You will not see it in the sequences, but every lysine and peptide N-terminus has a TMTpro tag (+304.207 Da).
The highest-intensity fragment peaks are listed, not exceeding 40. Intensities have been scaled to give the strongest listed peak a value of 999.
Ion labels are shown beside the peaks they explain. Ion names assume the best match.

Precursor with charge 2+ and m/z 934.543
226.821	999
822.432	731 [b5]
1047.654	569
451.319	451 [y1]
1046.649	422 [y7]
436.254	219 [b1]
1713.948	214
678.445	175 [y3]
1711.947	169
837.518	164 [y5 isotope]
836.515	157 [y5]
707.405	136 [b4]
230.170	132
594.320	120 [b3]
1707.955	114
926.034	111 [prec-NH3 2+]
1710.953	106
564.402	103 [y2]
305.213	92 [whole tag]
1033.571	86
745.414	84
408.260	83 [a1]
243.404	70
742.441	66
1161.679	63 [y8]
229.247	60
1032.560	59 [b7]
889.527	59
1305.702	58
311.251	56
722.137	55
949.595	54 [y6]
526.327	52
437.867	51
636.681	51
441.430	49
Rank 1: MGTLDPLGTNIK
ID confidence: near certain
Modified residues: only the fixed ones
Chemical formula: C70[13C]14H144N16[15N]4O24S
Calculated monoisotopic mass: 1867.0734 Da
Explained intensity: 50%
Backbone bonds with an ion: 9 of 11
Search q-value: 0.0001
Observed mass: 1867.071 Da
Order not shown by the fragments: G2-T3, G8-T9

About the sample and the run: The digesting enzyme was trypsin. These spectra were measured on Orbitrap Fusion Lumos.